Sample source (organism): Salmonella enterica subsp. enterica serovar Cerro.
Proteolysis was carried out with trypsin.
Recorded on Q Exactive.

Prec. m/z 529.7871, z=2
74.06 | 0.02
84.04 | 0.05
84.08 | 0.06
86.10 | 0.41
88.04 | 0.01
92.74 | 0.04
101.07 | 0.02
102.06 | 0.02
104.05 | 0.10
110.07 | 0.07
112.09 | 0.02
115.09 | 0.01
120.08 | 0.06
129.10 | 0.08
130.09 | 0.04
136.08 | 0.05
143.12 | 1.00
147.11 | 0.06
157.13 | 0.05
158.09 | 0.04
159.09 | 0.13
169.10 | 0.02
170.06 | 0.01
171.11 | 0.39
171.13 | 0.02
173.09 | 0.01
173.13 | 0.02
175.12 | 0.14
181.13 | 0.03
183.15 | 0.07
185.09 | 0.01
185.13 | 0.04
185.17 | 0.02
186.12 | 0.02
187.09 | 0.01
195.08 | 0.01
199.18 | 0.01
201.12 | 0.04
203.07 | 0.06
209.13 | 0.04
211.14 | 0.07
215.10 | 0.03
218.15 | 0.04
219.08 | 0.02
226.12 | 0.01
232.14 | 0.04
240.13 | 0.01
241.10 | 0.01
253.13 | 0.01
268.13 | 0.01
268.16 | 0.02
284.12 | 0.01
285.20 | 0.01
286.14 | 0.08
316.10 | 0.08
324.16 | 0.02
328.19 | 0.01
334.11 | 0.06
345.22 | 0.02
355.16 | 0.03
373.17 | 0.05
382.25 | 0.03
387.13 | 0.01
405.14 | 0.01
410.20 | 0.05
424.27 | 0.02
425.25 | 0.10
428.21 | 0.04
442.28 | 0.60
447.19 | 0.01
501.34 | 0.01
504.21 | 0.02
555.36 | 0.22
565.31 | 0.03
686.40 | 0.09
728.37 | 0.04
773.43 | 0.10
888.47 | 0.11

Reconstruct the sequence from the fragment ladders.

Charge 2+ and m/z 529.7871 put the neutral mass of the precursor at 1057.560 Da.

y fragments, read from the C-terminus, starting with one water and one proton (19.018):
y1 175.12: +156.10 = R
y2 232.14: +57.02 = G
y3 345.22: +113.08 = L/I
y4 442.28: +97.06 = P
y5 555.36: +113.08 = L/I
y6 686.40: +131.04 = M
y7 773.43: +87.03 = S
y8 888.47: +115.04 = D
Last y ion to whole peptide (MH+): 170.10 = perhaps A + V, or G + L/I (order unknown)

b ladder from the N-terminus, baseline proton = 1.007:
b2 171.11: +170.10 = perhaps A + V, or G + L/I (order unknown)
b3 286.14: +115.03 = D
b4 373.17: +87.03 = S
b5 504.21: +131.04 = M

Putting the steps together: <gap 170.10>DSMLPLGR. This is not a full sequence. Mass does not tell L from I, so L stands for either.

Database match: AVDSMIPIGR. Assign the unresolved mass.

170.10: AV, 170.106 by calculation
The peptide's calculated mass is 1057.559 Da.

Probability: 99%
Matched peaks: 86.10 (Imm-L/I), 88.04 (Imm-D), 104.05 (Imm-M), 112.09 (Imm-R-NH3), 143.12 (a2), 158.09 (y1-NH3), 171.11 (b2), 175.12 (y1), 183.15 (IP-CO internal), 203.07 (DS internal), 211.14 (IP internal), 215.10 (VD internal), 219.08 (SM internal), 232.14 (y2), 268.13 (b3-H2O), 268.16 (PIG internal), 286.14 (b3), 316.10 (DSM-H2O internal), 328.19 (y3-NH3), 334.11 (DSM internal), 345.22 (y3), 355.16 (b4-H2O), 373.17 (b4), 424.27 (y4-H2O), 425.25 (y4-NH3), 442.28 (y4), 447.19 (DSMI internal), 504.21 (b5), 555.36 (y5), 686.40 (y6), 773.43 (y7), 888.47 (y8)